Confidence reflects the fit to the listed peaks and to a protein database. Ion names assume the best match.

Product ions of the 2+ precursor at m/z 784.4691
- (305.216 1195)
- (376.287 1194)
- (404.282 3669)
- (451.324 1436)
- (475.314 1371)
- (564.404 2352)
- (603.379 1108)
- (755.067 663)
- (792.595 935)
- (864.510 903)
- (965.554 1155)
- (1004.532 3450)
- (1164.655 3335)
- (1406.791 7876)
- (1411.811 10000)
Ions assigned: 451.324 -> y1 +K[+304.2071]; 564.404 -> y2 +L; 864.510 -> y5 +GQD; 965.554 -> y6 +T; 1164.655 -> y8 +AQ; 404.282 -> b1 +[+304.2071]-V; 603.379 -> b3 +AQ; 1004.532 -> b7; 376.287 -> a1; 305.216 -> intact tag
Suggested sequence: [+304.2071]-VAQTGQDLK[+304.2071]
Confidence: confident
Alternatives: -
PTMs: a TMTpro tag on the N-terminus and a TMTpro tag on K9
Chemical formula: C56[13C]14H120N14[15N]4O21
Precursor mass error: +0.6 ppm
Matched intensity: 49%
Bond coverage: 5 of 8
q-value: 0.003
From protein: Translation initiation factor eIF2B subunit alpha (EIF2B1, Q14232)
Location: 259-267
Organism: Homo sapiens
Precursor neutral mass: 1566.924 Da
Order not fixed by the main ion series: A2-Q3, G5-D7

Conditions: Species sampled: Homo sapiens. The study asks how cancer-associated fibroblasts make EML4-ALK-driven non-small cell lung cancer cells resistant to ALK kinase inhibitors. Cell-type-specific labelling with amino acid precursors (CTAP) was combined with TMTpro 16-plex expression proteomics to compare cancer cells in monoculture and in coculture with fibroblasts, treated with vehicle (DMSO) or an ALK inhibitor, with 4 replicates each. All runs here are high-pH fractions of one multiplexed pool. Sample details: run type: fraction series; extract: whole proteome (no phospho-enrichment); tmt channels: vehicle (DMSO) or ALK inhibitor (AL1), monoculture or coculture with fibroblasts, 4 replicates each; fraction: 14. Enzymatic digestion was performed using trypsin. Acquired on Q Exactive.